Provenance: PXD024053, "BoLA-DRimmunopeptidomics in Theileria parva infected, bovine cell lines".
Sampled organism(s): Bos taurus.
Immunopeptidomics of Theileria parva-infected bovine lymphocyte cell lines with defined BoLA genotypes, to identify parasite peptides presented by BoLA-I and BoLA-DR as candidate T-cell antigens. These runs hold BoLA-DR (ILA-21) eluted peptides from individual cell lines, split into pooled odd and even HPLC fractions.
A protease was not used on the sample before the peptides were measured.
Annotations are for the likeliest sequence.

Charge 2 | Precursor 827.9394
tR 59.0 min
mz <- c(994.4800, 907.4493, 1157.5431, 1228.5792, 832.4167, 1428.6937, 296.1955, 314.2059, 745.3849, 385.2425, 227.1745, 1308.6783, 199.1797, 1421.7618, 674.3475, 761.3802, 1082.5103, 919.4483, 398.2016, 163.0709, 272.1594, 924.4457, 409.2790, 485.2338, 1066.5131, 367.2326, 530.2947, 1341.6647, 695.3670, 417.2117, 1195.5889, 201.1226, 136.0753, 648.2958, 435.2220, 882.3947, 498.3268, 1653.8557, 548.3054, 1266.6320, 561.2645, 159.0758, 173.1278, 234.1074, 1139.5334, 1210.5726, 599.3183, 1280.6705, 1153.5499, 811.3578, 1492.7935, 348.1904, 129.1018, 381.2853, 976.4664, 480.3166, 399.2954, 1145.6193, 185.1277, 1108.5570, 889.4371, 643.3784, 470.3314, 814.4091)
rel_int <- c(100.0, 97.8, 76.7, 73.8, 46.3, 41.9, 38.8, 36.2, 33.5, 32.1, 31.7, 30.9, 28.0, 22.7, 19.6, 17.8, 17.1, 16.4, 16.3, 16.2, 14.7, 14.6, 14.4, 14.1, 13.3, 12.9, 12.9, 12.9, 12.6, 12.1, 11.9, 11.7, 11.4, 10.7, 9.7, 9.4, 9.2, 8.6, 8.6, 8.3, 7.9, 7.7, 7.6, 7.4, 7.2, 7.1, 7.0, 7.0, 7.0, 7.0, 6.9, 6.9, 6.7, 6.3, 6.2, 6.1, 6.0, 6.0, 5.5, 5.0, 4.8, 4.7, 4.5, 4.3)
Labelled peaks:
mz,ion
163.0709,y2 +SG
234.1074,y3 +A
695.3670,y7
907.4493,y9 +PD
994.4800,y10 +S
1157.5431,y11 +Y
1228.5792,y12 +A
1341.6647,y13 +I
1428.6937,y14 +S
227.1745,b2 +IL
314.2059,b3 +S
498.3268,b5 +IA
1145.6193,b11
1308.6783,b12 +Y
1421.7618,b13 +L
1492.7935,b14 +A
889.4371,y9-H2O
976.4664,y10-H2O
1139.5334,y11-H2O
1210.5726,y12-H2O
296.1955,b3-H2O
409.2790,b4-H2O
480.3166,b5-H2O
643.3784,b6-H2O
199.1797,a2
470.3314,a5
159.0758,internal-AS
173.1278,internal-LS-CO
185.1277,internal-IA
201.1226,internal-LS
272.1594,internal-SIA
348.1904,internal-IAY
385.2425,internal-LSIA
398.2016,internal-PDGK
435.2220,internal-SIAY
561.2645,internal-PDGKY
674.3475,internal-PDGKYL
136.0753,imm(Y)
Interpretation: ILSIAYSPDGKYLASG
Confidence: 99%
Chemical formula: C76H119N17O24 | Calculated mass: 1653.8614 Da | Precursor mass error: +1.7 ppm | Share of listed intensity explained: 73% | Protein match: Superkiller complex protein 8 (SKIC8, Q32LN7) | Location: 151-166 | Protein's organism: Bos taurus | Residues the ladder does not order: P8-D9, G10-K11, S15-G16